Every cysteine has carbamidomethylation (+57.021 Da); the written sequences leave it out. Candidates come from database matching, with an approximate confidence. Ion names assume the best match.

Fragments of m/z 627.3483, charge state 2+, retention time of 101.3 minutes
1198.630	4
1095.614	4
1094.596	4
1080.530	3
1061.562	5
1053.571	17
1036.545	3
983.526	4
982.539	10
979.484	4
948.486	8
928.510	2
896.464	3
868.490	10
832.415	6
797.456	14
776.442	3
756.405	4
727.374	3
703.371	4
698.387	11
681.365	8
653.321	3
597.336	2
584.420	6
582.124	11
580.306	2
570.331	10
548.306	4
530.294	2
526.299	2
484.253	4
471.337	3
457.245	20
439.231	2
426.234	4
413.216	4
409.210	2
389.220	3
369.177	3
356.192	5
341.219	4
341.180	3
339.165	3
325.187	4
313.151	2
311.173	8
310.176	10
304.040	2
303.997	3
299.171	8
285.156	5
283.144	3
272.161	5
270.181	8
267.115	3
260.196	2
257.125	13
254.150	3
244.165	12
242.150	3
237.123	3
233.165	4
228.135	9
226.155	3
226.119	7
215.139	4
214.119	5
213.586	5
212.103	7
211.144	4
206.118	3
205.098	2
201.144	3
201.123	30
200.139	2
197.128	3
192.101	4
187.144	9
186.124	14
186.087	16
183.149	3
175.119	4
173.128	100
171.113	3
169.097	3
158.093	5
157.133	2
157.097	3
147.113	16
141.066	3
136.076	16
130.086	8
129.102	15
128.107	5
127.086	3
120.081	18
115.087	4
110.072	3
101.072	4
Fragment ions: 147.113 y1, 310.176 y2, 570.331 y4, 698.387 y5, 868.490 y7, 982.539 y8, 1053.571 y9, 201.123 b2, 272.161 b3, 457.245 b5, 797.456 b8, 129.102 y1-H2O, 130.086 y1-NH3, 681.365 y5-NH3, 341.180 y5-NH3^2, 426.234 y7-NH3^2, 1036.545 y9-NH3, 254.150 b3-H2O, 369.177 b4-NH3, 439.231 b5-H2O, 173.128 a2, 244.165 a3, 158.093 internal-AN-CO, 171.113 internal-AV, 186.087 internal-AN, 200.139 internal-VQ-CO, 228.135 internal-VQ, 242.150 internal-QI, 257.125 internal-ANA, 285.156 internal-NAV, 299.171 internal-IAN, 341.219 internal-VQI, 356.192 internal-ANAV, 389.220 internal-QIF, 413.216 internal-NAVQ, 101.072 imm Q, 120.081 imm F, 136.076 imm Y
Peptide candidates:
1) SIANAVQIFYK (prob. 99%)
Molecular formula: C59H92N14O16
Precursor mass error: +0.4 ppm
Matched intensity: 63%
Bonds covered: 9 of 10
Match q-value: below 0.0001
Source protein: 2-methylcitrate dehydratase (prpD, A0AAI8MPE0)

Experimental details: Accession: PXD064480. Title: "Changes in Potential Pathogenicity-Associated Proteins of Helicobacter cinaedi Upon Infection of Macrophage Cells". Sample: Helicobacter cinaedi CCUG 18818 = ATCC BAA-847. Conditions of this sample: strain: ATCC BAA-847. Enzymatic digestion was performed using trypsin. Acquired on Q Exactive HF.